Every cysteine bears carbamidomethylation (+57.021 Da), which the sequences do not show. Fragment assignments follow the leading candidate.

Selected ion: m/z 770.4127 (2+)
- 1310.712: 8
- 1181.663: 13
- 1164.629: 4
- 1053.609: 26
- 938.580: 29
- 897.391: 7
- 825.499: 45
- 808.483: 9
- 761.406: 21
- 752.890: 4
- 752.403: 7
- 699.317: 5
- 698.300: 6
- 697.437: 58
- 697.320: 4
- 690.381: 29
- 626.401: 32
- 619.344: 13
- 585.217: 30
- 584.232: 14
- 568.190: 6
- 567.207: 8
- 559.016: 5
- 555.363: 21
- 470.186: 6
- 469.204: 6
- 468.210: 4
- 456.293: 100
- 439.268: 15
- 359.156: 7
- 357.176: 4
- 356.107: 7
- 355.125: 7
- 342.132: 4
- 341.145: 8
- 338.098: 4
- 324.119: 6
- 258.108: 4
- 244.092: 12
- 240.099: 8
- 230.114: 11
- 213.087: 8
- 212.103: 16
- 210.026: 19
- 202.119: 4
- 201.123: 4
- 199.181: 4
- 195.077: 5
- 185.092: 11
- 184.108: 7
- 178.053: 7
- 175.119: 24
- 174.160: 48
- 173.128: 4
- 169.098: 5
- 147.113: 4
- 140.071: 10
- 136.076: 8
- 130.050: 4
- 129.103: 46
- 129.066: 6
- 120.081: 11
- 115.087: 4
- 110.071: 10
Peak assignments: 175.119 is y(1), 456.293 is y(4), 555.363 is y(5), 626.401 is y(6), 697.437 is y(7), 825.499 is y(8), 938.580 is y(9), 1053.609 is y(10), 1181.663 is y(11), 1310.712 is y(12), 230.114 is b(2), 359.156 is b(3), 439.268 is y(4)-NH3, 1164.629 is y(11)-NH3, 212.103 is b(2)-H2O, 213.087 is b(2)-NH3, 341.145 is b(3)-H2O, 342.132 is b(3)-NH3, 469.204 is b(4)-H2O, 470.186 is b(4)-NH3, 584.232 is b(5)-H2O, 585.217 is b(5)-NH3, 697.320 is b(6)-H2O, 698.300 is b(6)-NH3, 897.391 is b(8)-NH3, 202.119 is a(2), 761.406 is precursor-H2O^2+, 169.098 is PA internal, 240.099 is EQ-H2O internal, 244.092 is QD internal, 258.108 is EQ internal, 357.176 is QDL internal
Ranked matches: {"QTEQDLQAAVPALR": "99%"}
Modifications: none
Chemical formula: C65H110N20O23
Theoretical neutral mass: 1538.8053 Da
Precursor mass error: +3.6 ppm
Bond coverage: 10 of 13
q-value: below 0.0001
Protein match: 3-ketoacyl-CoA reductase, putative (BN1205_019350, V4ZM35)
Location: 103-116
Protein's organism: Toxoplasma gondii
Precursor neutral mass: 1538.811 Da

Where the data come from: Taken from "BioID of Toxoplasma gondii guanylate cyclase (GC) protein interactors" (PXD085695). This one is from Toxoplasma gondii RH. Sample conditions: strain: RH; material: tachyzoites (purified from human foreskin fibroblasts); treatment: biotin 160 µM; time: 18 h; medium: D10 medium on human foreskin fibroblasts; extract: streptavidin pull-down of biotinylated proteins, on-bead trypsin digest. The protease here was trypsin. Instrument | Q Exactive.